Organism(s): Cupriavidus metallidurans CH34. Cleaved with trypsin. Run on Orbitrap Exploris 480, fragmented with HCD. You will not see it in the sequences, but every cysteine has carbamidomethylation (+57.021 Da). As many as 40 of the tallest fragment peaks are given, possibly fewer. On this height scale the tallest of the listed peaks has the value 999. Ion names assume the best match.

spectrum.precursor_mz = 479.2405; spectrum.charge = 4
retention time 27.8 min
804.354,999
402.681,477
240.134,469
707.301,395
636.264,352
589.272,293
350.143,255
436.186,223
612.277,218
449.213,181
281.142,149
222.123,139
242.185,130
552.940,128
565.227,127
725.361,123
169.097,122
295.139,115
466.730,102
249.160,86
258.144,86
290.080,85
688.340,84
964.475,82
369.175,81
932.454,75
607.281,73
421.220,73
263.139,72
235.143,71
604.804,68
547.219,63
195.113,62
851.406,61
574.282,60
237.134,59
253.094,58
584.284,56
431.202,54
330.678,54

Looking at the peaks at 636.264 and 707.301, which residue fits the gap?
A residue mass of 71.037, that of alanine (A), matches the observed gap of 71.037.

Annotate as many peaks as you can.
y3 +CEK (436.186), y4 +E (565.227), y5 +A (636.264), y6 +A (707.301), y7 +P (804.354), y7++ (402.681), y8 +K (932.454), y8++ (466.730), y10++ +YL (604.804), y14+++ (552.940), b2 +EK (258.144), b5 +PDH (607.281), y4-H2O (547.219), b2-H2O (240.134), b3-H2O++ (169.097), b5-H2O (589.272), b5-H2O++ (295.139), b6-H2O (688.340), b7-H2O (851.406), internal VY-CO (235.143), internal HV (237.134), internal LK (242.185), internal DH (253.094), internal VY (263.139), internal EC (290.080), internal PDH (350.143), internal PAAE (369.175), internal PDHV (449.213), internal PDHVY (612.277), internal PDHVYL (725.361)

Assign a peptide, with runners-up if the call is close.
EKPDHVYLKPAAECEK, near certain, 99%

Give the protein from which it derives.
Electron transfer flavoprotein-ubiquinone oxidoreductase (etfD, Q1LP94), residues 434 to 449.

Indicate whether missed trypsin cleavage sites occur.
Zero missed sites.